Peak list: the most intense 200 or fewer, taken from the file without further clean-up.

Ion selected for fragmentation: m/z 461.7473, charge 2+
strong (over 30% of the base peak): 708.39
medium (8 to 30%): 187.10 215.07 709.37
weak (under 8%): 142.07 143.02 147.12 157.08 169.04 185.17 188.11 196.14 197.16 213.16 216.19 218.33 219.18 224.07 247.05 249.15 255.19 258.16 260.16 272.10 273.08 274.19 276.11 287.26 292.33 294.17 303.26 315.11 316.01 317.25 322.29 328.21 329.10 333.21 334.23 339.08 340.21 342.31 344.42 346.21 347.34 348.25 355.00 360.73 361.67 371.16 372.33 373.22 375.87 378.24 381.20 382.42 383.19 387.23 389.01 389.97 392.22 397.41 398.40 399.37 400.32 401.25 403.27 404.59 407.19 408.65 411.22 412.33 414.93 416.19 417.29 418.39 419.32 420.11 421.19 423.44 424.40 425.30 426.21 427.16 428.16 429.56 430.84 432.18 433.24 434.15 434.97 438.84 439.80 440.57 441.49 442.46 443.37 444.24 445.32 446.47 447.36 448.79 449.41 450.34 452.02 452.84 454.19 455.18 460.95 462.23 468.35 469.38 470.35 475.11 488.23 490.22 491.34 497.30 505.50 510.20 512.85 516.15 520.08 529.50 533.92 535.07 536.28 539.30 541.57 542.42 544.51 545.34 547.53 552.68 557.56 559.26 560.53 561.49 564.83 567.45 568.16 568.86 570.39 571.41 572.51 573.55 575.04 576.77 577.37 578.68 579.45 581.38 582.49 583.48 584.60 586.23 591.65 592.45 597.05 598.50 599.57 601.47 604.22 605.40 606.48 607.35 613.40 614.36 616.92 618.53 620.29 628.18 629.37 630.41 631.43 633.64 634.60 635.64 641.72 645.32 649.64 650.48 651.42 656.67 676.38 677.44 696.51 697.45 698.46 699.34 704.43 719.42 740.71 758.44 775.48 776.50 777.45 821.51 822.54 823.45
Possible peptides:
  TIGDEFIK: 0.90
Error: -0.8 ppm | Explained intensity: 67% | Bonds covered: 1 of 7 | Measured neutral mass: 921.480 Da | Order not shown by the fragments: T1-I2, G3-K8
Labelled peaks:
- y6, 708.39
- b2, 215.07
- a2, 187.10
- precursor-H2O²⁺, 452.84
- y6 M+1, 709.37

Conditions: Metaproteomics of a methanogenic limonene-degrading enrichment culture containing Methanosaeta and the Omnitrophica (OP3) epibiont Candidatus Velamenicoccus archaeovorus, to study its predatory metabolism. Two replicate cultures were split by differential centrifugation into three cell fractions (10kS cells, 100S aggregates, 100S cells), each separated by SDS-PAGE into 10 gel slices. Recorded for this sample: run type: fraction series; organism: Methanosaeta and Candidatus Velamenicoccus archaeovorus (enrichment culture); material: cells; medium: methanogenic medium with limonene as carbon source; extract: 10 000 S pellet (10kS cells); fraction: gel slice 01. Digestion enzyme: trypsin. Instrument and fragmentation method: LTQ Orbitrap Velos, CID. Low-resolution MS/MS; allow 0.5 m/z on fragment masses.